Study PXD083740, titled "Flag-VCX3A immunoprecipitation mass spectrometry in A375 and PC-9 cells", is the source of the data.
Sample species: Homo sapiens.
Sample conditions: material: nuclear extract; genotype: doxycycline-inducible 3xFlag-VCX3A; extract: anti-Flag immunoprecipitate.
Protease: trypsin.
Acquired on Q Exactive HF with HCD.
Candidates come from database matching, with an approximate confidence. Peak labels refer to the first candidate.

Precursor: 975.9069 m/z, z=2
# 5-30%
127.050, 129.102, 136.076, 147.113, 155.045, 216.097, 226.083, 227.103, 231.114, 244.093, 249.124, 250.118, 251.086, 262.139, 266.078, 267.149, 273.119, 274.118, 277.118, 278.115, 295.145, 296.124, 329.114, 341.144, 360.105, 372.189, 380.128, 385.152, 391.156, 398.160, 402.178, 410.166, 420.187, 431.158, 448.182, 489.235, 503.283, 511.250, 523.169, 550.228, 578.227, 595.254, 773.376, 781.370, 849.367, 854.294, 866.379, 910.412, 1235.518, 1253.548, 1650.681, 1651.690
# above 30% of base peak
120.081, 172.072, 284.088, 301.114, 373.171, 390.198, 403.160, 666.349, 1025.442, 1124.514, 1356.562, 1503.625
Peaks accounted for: y1 147.113; y2 262.139; y3 390.198; y4 503.283; y5 666.349; y6 781.370; y7 910.412; y8 1025.442; y9 1124.514; y10 1253.548; y11 1356.562; y12 1503.625; y13 1650.681; b2 172.072; b3 301.114; b4 448.182; b5 595.254; y1-H2O 129.102; y3-H2O 372.189; y3-NH3 373.171; b2-NH3 155.045; b3-NH3 284.088; b4-NH3 431.158; b5-NH3 578.227; a3 273.119; a4 420.187; internal NE-CO 216.097; internal NE-H2O 226.083; internal NE 244.093; internal EF-CO 249.124; internal FC 251.086; internal FF-CO 267.149; internal EF 277.118; internal FF 295.145; internal DED 360.105; internal FCE 380.128; internal DEDY 523.169; imm F 120.081; imm Y 136.076; y13 M+1 1651.690
Candidate: GNEFFCEVDEDYIQDK
Confidence: 0.99
Modified residues: none; Calculated mass: 1949.7989 Da; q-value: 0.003; From protein: Casein kinase II subunit beta (CSNK2B, P67870); Protein's organism: Homo sapiens; Order not fixed by the main ion series: G1-N2